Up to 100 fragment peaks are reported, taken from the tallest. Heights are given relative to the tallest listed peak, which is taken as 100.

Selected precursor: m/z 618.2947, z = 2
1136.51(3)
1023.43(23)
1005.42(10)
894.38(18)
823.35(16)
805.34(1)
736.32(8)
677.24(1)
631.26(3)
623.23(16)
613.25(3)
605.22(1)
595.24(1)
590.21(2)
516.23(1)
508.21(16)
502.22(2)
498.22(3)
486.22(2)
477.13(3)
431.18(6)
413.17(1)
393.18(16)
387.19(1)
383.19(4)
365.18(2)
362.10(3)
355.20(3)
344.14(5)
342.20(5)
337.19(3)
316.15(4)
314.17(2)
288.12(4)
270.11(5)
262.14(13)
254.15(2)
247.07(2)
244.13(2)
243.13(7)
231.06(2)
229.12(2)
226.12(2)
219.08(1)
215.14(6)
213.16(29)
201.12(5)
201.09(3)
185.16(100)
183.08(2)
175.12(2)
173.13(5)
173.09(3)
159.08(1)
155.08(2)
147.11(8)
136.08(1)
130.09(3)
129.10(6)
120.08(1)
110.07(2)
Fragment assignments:
| m/z | ion |
|---|---|
| 147.11 | y1+ +K |
| 262.14 | y2+ +D |
| 393.18 | y3+ +M |
| 508.21 | y4+ +D |
| 623.23 | y5+ +D |
| 736.32 | y6+ +L |
| 823.35 | y7+ +S |
| 894.38 | y8+ +A |
| 1023.43 | y9+ +E |
| 1136.51 | y10+ +I |
| 213.16 | b2+ +VI |
| 342.20 | b3+ +E |
| 129.10 | y1-H2O+ |
| 130.09 | y1-NH3+ |
| 244.13 | y2-H2O+ |
| 605.22 | y5-H2O+ |
| 805.34 | y7-H2O+ |
| 1005.42 | y9-H2O+ |
| 185.16 | a2+ |
| 159.08 | AS internal |
| 173.09 | EA-CO internal |
| 173.13 | SL-CO internal |
| 183.08 | EA-H2O internal |
| 201.09 | EA internal |
| 201.12 | SL internal |
| 215.14 | IE-CO internal |
| 219.08 | DM-CO internal |
| 229.12 | LD internal |
| 231.06 | DD internal |
| 243.13 | IE internal |
| 247.07 | DM internal |
| 270.11 | EAS-H2O internal |
| 288.12 | EAS internal |
| 314.17 | IEA internal |
| 316.15 | SLD internal |
| 344.14 | LDD internal |
| 362.10 | DDM internal |
| 387.19 | ASLD internal |
| 431.18 | SLDD internal |
| 477.13 | DDMD internal |
Potential peptides:
1. VIEASLDDMDK (secure, 99%)
PTMs: none; Molecular formula: C51H86N12O21S; Intensity explained: 90%; Bonds covered: 10 of 10; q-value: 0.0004; Protein match: MICOS complex subunit MIC60 (LOC118270324, A0A9R0D698); Precursor neutral mass: 1234.575 Da; Residues the ladder does not order: none

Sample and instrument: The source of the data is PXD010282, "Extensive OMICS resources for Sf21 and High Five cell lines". Organisms in this study: Spodoptera frugiperda and Trichoplusia ni. Sample conditions: strain: Sf21; material: cells; extract: tryptic peptides, high pH reversed-phase prefractionated; method: MaxQuant Andromeda peak list, HCD FTMS. Digestion: trypsin. These are deconvoluted peaks, so an ion of higher charge, the precursor included, can appear at its 1+ m/z.